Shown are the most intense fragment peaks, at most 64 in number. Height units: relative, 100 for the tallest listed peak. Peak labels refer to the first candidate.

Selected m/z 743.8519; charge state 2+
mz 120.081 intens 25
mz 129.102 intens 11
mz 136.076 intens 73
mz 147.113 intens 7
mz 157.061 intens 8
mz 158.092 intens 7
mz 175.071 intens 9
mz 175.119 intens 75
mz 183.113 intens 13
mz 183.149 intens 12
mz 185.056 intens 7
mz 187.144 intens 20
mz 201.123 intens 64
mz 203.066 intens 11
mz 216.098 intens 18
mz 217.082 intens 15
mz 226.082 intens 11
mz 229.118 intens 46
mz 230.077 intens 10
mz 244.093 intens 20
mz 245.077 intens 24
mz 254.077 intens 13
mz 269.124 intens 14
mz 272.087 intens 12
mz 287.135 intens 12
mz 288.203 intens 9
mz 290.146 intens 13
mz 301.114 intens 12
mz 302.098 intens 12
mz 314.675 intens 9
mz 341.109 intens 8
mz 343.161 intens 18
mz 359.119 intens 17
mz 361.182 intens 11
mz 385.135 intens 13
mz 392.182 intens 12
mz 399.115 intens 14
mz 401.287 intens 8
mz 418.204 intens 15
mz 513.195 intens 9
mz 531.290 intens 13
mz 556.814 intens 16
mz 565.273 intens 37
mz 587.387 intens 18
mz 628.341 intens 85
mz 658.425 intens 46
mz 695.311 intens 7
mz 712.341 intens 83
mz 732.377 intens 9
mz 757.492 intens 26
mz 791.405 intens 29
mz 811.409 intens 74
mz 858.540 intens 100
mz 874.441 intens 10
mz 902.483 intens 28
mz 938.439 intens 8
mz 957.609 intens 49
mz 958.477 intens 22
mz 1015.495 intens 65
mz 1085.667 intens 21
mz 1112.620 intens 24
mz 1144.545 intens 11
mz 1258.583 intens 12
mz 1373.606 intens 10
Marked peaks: 175.119: y1 | 290.146: y2 | 418.204: y3 | 565.273: y4 | 712.341: y5 | 811.409: y6 | 958.477: y7 | 1015.495: y8 | 1144.545: y9 | 1258.583: y10 | 1373.606: y11 | 229.118: b2 | 343.161: b3 | 158.092: y1-17 | 695.311: y5-17 | 201.123: a2 | 301.114: int(NEG) | 341.109: int(DNE-18) | 359.119: int(DNE) | 120.081: imm F
Ranked matches:
#1 IDNEGFVFFQDR (confidence 0.99)
PTMs: none
Formula: C68H95N17O21
Monoisotopic mass: 1485.6888 Da
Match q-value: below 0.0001
Protein: long-chain-fatty-acid--CoA ligase (LOC127352089, A0A8C4ID73)
Position in protein: 470-481
Precursor neutral mass: 1485.689 Da
Order not fixed by the main ion series: none

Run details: Derived from Dicentrarchus labrax. Sample conditions: material: liver; time: 85 days of feeding. Cleaved with trypsin. Instrument of acquisition: Q Exactive.